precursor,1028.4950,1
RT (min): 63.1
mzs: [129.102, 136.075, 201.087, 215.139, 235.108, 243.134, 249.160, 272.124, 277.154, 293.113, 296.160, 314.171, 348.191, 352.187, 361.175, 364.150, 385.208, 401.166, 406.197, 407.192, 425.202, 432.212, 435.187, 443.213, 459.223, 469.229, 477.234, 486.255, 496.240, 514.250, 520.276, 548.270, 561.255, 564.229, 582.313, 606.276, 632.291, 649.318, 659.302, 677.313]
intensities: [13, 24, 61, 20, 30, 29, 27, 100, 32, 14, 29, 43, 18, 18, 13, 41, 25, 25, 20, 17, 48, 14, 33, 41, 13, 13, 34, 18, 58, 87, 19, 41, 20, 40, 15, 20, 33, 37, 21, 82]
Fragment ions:
mz,ion
136.075,imm Y
215.139,a2
243.134,b2
272.124,int. AEA
314.171,b3
348.191,int. AYL
352.187,y3
364.150,int. EAY
385.208,int. IAEA
425.202,b4-H2O
435.187,int. AEAY
443.213,b4
477.234,int. EAYL
486.255,a5
496.240,b5-H2O
514.250,b5
649.318,a6
659.302,b6-H2O
677.313,b6
Call: EIAEAYLGY
How sure: 99%
Modified residues: none
Monoisotopic mass: 1027.4862 Da
Error: +1.5 ppm
Intensity explained: 60%
Bond coverage: 5 of 8
Observed mass: 1027.488 Da

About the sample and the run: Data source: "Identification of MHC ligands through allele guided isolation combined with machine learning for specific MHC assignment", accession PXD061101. Sample organism: Homo sapiens. The study tests how the acetonitrile concentration used to elute MHC class I ligands from C18 cartridges changes which ligands are recovered, including modified peptides and allele-specific ligands. Immunoprecipitated MHC eluates from one cell line lysate were split and eluted with 5%, 20%, 35%, 50% acetonitrile or a sequential mix. The data also support a new MHC class I ligand prediction algorithm. Experimental condition: strain: LP-1; material: cell line MHC class I immunopeptides; extract: 35% acetonitrile C18 elution. Keep in mind that nobody digested this sample with a protease before measuring it. Instrument = Q Exactive; fragmentation = HCD.